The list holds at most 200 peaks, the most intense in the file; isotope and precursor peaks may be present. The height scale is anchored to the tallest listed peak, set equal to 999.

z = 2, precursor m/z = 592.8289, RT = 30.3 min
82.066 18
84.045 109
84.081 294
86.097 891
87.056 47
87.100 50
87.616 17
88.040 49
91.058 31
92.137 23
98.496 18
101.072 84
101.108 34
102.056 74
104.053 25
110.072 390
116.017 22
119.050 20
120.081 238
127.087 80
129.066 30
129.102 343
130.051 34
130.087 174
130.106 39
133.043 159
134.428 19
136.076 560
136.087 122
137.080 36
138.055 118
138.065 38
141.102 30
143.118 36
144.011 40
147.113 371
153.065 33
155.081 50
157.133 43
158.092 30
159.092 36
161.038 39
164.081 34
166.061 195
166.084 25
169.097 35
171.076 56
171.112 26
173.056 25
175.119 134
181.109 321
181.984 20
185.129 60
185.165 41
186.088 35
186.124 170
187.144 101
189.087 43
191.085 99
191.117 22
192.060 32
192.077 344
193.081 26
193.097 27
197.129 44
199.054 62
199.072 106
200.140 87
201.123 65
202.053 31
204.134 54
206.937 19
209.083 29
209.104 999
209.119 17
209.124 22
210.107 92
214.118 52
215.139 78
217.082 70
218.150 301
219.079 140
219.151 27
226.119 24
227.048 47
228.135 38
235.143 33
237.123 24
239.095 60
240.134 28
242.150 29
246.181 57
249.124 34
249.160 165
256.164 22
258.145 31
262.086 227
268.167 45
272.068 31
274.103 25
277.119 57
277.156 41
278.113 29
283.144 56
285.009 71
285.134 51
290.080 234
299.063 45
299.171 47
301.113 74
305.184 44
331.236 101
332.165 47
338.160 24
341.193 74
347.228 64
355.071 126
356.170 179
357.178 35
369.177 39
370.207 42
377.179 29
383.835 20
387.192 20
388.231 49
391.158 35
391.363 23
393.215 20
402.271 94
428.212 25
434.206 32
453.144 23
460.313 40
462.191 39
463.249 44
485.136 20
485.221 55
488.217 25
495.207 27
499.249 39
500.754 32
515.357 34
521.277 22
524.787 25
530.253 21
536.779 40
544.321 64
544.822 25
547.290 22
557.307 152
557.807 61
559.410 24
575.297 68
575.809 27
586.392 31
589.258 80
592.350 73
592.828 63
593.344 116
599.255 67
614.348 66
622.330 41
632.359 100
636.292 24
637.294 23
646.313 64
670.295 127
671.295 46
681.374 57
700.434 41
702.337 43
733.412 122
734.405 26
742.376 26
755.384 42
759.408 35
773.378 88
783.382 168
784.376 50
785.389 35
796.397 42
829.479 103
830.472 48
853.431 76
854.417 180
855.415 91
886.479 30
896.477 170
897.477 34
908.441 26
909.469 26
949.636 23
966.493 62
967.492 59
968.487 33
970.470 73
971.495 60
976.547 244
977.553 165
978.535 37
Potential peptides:
  AHFENALAIAK, probability 99%
Modifications: none | Monoisotopic mass: 1183.6350 Da | Share of listed intensity explained: 46% | Precursor neutral mass: 1183.643 Da | Residues the ladder does not order: none
What each peak is:
  84.05 imm. E-H2O
  84.08 imm. K-NH3
  86.10 imm. L/I
  87.06 imm. N
  87.10 imm. L/I iso1
  101.11 imm. K
  102.06 imm. E
  110.07 imm. H
  120.08 imm. F
  129.10 y1-H2O
  130.09 y1-NH3
  130.11 y1-H2O iso1
  147.11 y1
  157.13 internal-AL-CO
  158.09 internal-NA-CO
  181.11 a2
  185.13 internal-AL
  186.09 internal-NA
  200.14 y2-H2O
  201.12 y2-NH3
  209.10 b2
  210.11 b2 iso1
  218.15 y2
  219.15 y2 iso1
  249.12 internal-FE-CO
  256.16 internal-ALA
  277.12 internal-FE
  285.13 internal-HF
  299.17 internal-NAL
  331.24 y3
  338.16 b3-H2O
  356.17 b3
  370.21 internal-NALA
  402.27 y4
  428.21 internal-ENAL
  515.36 y5
  557.31 y10 2+
  557.81 y10 2+ iso1
  586.39 y6
  592.83 precursor 2+
  599.26 b5
  670.30 b6
  671.30 b6 iso1
  700.43 y7
  755.38 a7
  783.38 b7
  829.48 y8
  854.42 b8
  855.42 b8 iso1
  976.55 y9
  977.55 y9 iso1

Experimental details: The digestion used trypsin. The fragments were produced by HCD.